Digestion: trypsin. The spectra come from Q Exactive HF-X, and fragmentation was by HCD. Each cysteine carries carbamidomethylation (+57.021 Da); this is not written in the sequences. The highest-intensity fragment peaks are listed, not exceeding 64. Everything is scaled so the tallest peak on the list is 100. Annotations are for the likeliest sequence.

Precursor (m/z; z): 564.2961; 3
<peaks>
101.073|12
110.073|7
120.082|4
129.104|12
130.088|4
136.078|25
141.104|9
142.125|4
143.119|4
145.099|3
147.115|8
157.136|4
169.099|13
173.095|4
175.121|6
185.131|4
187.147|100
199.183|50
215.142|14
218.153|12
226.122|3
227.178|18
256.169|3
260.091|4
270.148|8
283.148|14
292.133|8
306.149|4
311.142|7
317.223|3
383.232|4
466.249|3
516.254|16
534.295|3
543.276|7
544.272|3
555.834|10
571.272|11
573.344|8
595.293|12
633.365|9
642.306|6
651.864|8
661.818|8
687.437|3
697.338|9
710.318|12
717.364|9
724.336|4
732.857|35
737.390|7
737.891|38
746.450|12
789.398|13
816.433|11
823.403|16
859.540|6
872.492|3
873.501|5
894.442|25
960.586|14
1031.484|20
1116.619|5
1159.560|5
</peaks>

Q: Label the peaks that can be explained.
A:
mz,ion
175.12,y1
466.25,y3
595.29,y4
710.32,y5
823.40,y6
894.44,y7
516.25,y8(2+)
1159.56,y9
661.82,y10(2+)
697.34,y11(2+)
732.86,y12(2+)
789.40,y13(2+)
227.18,b2
724.34,y12-NH3(2+)
199.18,a2
157.14,internal LA-CO
185.13,internal LA
256.17,internal LAA
292.13,internal YQ
306.15,internal AAY
101.07,Imm-Q
110.07,Imm-H
136.08,Imm-Y

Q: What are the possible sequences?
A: ILAAYQHAIDEQYR
Conf.: 99%